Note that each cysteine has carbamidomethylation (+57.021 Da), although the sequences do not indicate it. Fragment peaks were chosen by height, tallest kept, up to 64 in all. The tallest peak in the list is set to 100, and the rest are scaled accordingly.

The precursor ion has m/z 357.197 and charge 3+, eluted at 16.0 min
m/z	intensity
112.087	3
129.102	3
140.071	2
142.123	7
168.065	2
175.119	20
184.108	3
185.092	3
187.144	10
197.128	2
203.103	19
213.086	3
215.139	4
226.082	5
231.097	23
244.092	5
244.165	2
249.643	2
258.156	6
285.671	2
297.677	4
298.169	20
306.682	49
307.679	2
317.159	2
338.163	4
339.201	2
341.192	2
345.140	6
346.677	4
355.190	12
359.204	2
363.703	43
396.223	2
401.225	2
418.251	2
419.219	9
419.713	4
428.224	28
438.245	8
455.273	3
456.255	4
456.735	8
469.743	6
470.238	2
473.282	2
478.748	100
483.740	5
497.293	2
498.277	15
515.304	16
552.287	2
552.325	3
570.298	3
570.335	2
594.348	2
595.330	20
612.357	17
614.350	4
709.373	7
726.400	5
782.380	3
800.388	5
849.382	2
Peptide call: ITENPPSRR
Certainty: 99%
Modifications: none
Calculated monoisotopic mass: 1068.5676 Da
Matched intensity: 85%
Backbone bonds with an ion: 7 of 8
Protein: Acrosomal protein KIAA1210 (KIAA1210, Q9ULL0)
Residues: 302-310
Protein's organism: Homo sapiens
Measured neutral mass: 1068.569 Da
Residues whose order the peaks leave open: S7-R8
Peak identities:
112.087: imm(R-NH3)
175.119: y1
185.092: internal-PS
187.144: a2
197.128: b2-H2O
203.103: internal-TE-CO
213.086: internal-TE-H2O
215.139: b2
226.082: internal-EN-H2O
231.097: internal-TE
244.092: internal-EN
249.643: y4-NH3++
258.156: y4++
297.677: y5-H2O++
298.169: y5-NH3++
306.682: y5++
341.192: internal-PSR
345.140: internal-TEN
355.190: y6-NH3++
363.703: y6++
401.225: y3-NH3
418.251: y3
419.219: y7-H2O++
419.713: y7-NH3++
428.224: y7++
438.245: internal-PPSR
469.743: y8-H2O++
470.238: y8-NH3++
478.748: y8++
497.293: y4-H2O
498.277: y4-NH3
515.304: y4
594.348: y5-H2O
595.330: y5-NH3
612.357: y5
709.373: y6-NH3
726.400: y6

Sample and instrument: The analysed material came from Homo sapiens. The sample: clinical group: histologically normal; time: adult; material: testis; extract: basic reversed-phase peptide fractionation; method: basic reversed-phase fractionation, LTQ Orbitrap Elite; fraction: 14. Enzymatic digestion was performed using trypsin. Fragmentation | HCD.